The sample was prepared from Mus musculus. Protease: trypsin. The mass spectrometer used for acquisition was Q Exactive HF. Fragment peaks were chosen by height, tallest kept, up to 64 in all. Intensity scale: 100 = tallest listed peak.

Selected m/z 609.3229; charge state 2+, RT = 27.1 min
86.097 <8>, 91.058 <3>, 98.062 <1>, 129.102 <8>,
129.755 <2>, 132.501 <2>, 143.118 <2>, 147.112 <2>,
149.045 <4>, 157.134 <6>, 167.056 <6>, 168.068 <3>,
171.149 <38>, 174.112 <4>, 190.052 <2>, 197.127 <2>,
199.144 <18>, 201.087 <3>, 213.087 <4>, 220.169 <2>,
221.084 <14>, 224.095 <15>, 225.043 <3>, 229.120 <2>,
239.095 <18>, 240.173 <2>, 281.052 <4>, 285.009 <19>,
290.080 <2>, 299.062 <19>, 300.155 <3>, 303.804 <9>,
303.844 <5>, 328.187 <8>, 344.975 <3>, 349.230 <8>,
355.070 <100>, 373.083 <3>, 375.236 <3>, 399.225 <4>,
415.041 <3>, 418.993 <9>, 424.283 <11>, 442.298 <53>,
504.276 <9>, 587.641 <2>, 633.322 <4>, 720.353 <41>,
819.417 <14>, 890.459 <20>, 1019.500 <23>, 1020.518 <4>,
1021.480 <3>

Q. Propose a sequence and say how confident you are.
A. VVEAVSEELSR (secure, 99%)

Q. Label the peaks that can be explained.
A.
  86.097 imm(L/I)
  171.149 a2
  199.144 b2
  300.155 VEA internal
  328.187 b3
  375.236 y3
  399.225 b4
  504.276 y4
  633.322 y5
  720.353 y6
  819.417 y7
  890.459 y8
  1019.500 y9

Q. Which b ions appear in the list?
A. b2, b3 and b4.